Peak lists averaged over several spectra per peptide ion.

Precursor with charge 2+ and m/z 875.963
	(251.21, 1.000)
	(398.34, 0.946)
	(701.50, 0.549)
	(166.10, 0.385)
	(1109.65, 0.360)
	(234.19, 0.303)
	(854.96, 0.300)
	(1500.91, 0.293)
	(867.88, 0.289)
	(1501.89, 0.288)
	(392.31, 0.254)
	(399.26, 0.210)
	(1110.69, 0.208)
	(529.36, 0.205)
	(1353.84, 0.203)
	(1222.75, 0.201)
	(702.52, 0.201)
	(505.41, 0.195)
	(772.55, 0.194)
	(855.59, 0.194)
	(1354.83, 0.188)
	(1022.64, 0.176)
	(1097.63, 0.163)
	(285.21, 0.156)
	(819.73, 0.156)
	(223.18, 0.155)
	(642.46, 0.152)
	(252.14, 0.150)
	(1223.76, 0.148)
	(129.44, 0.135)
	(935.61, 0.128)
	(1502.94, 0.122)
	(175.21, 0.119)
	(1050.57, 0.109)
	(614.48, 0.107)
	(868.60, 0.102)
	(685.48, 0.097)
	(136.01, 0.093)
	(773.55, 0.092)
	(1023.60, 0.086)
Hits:
1) IHFMLSSYAPVISSAK, probability 0.99
Theoretical neutral mass: 1749.9124 Da
Matched intensity: 75%
Residues whose order the peaks leave open: P10-V11, S13-K16
Fragment ions:
- y4, 392.31
- y5, 505.41
- y7, 701.50
- y8, 772.55
- y9, 935.61
- y10, 1022.64
- y11, 1109.65
- y12, 1222.75
- y13, 1353.84
- y14, 1500.91
- y15 2+, 819.73
- b2, 251.21
- b3, 398.34
- b4, 529.36
- b5, 642.46
- b9, 1050.57
- a2, 223.18
- a5, 614.48
- precursor-NH3 2+, 867.88
- b3 M+1, 399.26
- y7 M+1, 702.52
- y8 M+1, 773.55
- y10 M+1, 1023.60
- y11 M+1, 1110.69
- y12 M+1, 1223.76
- y13 M+1, 1354.83
- y14 M+1, 1501.89

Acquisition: Source species: Zea mays. Fragmentation was carried out by HCD. MS2 resolution: low (0.5 m/z tolerance).